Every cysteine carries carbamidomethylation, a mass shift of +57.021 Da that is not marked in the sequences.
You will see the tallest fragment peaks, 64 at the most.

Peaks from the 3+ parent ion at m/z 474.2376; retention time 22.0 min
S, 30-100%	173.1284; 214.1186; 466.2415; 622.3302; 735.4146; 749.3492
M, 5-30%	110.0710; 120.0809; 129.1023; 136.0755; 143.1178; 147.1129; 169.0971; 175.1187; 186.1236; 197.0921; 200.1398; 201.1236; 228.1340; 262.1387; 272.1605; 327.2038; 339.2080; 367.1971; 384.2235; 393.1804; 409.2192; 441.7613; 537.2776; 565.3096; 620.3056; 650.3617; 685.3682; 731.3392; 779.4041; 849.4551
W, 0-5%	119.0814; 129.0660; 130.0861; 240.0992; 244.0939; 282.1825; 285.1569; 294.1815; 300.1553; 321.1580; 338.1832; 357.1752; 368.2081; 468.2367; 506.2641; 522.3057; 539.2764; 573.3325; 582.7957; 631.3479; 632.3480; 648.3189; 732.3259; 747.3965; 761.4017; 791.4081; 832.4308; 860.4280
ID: QQSGPTHYLSFR
Certainty: 0.90
Modified residues: none
Intensity explained: 8%
Backbone bonds with an ion: 6 of 11
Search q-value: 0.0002
Measured neutral mass: 1419.691 Da
Residues the ladder does not order: G4-H7, S10-F11
Fragment matches: 685.3682 -> y5; 175.1187 -> y1; 120.0809 -> imm. F; 110.0710 -> imm. H; 136.0755 -> imm. Y; 409.2192 -> y3; 522.3057 -> y4; 468.2367 -> prec-H2O+++; 582.7957 -> y10++; 539.2764 -> y9++; 240.0992 -> b2-NH3
Looks chimeric with: VNLGVGAYR/2 at m/z 474.77, with 214.1186 -> b2; 327.2038 -> b3; 338.1832 -> y2; 384.2235 -> b4; 466.2415 -> y4; 565.3096 -> y5; 622.3302 -> y6; 735.4146 -> y7; 849.4551 -> y8

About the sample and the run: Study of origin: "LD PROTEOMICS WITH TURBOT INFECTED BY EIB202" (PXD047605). The material is from Scophthalmus maximus. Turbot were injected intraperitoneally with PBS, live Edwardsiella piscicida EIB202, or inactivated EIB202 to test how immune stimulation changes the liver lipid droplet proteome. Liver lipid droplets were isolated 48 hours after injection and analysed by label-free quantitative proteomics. Conditions of this sample: material: liver lipid droplets; time: 48 hours post-injection; treatment: PBS injection (control). Proteolytic enzyme: trypsin. MS/MS on Q Exactive HF, fragmentation by HCD.